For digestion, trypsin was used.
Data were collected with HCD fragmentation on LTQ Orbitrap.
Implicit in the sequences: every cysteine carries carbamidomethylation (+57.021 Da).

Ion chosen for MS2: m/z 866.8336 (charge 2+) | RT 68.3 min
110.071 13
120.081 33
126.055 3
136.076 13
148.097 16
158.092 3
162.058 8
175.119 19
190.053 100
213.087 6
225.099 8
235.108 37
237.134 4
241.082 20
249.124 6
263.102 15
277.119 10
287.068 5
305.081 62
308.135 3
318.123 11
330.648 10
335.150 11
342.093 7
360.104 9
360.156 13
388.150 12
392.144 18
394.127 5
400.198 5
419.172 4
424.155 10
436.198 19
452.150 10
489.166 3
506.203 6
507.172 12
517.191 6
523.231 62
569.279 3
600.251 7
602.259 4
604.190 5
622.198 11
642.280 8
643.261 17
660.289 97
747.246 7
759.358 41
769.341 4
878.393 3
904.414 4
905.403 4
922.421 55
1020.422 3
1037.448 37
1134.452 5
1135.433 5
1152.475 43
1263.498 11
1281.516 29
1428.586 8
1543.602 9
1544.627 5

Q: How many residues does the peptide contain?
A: The peptide has 13 residues.

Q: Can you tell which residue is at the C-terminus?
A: That is arginine (R).

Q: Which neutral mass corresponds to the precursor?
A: It is 1731.653 Da, since (m/z − 1.00728) × 2 gives that value.

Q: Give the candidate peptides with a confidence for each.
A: (ac)-M(ox)DFEDDYVHSTCR
Assignment confidence: very high
Next best: none found

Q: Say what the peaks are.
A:
- imm. H, 110.071
- imm. F, 120.081
- imm. Y, 136.076
- y1-17, 158.092
- a1, 162.058
- y1, 175.119
- b1, 190.053
- internal HS, 225.099
- internal DF-28, 235.108
- internal VH, 237.134
- b2-64, 241.082
- internal FE-28, 249.124
- internal DF, 263.102
- internal FE, 277.119
- b2-18, 287.068
- b2, 305.081
- y2-17, 318.123
- y2, 335.150
- internal EDD-18, 342.093
- internal EDD, 360.104
- b3-64, 388.150
- internal DFE, 392.144
- internal DDY, 394.127
- internal YVH, 400.198
- y3-17, 419.172
- a3, 424.155
- y3, 436.198
- b3, 452.150
- y4-17, 506.203
- internal DFED, 507.172
- b4-64, 517.191
- y4, 523.231
- y5-18, 642.280
- y5-17, 643.261
- y5, 660.289
- b6-64, 747.246
- y6, 759.358
- y7-18, 904.414
- y7, 922.421
- y8-17, 1020.422
- y8, 1037.448
- y9, 1152.475
- y10-18, 1263.498
- y10, 1281.516
- y11, 1428.586
- y12, 1543.602